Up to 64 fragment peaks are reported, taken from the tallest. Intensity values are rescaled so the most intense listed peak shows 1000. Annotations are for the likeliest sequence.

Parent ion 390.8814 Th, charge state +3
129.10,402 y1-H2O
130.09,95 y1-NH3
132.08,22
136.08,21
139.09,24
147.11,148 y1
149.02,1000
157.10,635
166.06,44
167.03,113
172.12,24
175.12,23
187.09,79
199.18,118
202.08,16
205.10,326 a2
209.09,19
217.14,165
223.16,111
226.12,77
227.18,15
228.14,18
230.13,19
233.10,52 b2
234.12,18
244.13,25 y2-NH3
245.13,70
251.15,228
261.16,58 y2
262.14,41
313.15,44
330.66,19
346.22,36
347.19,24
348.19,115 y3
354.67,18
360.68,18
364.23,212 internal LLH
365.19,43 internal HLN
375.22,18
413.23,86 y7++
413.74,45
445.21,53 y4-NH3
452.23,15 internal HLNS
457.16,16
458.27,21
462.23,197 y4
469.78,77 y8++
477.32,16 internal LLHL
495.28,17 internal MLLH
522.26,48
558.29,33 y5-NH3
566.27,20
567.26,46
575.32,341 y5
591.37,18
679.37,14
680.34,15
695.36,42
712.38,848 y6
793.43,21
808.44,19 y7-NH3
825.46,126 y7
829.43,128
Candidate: TMLLHLNSNK (confidence 99%)
Calculated mass: 1169.6227 Da
Explained intensity: 49%
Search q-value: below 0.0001
From protein: GDNF-inducible zinc finger protein 1-like (LOC113495557, A0A7E5VP96)
Residues whose order the peaks leave open: T1-M2

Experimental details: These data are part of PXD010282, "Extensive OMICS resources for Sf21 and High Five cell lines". The study's record names Spodoptera frugiperda and Trichoplusia ni. Conditions of this sample: strain: High Five; material: cells; extract: tryptic peptides, high pH reversed-phase prefractionated; method: MaxQuant Andromeda peak list, HCD FTMS. enzyme=trypsin. Multiply charged fragments may be listed at their singly charged m/z, since the data were charge-deconvoluted.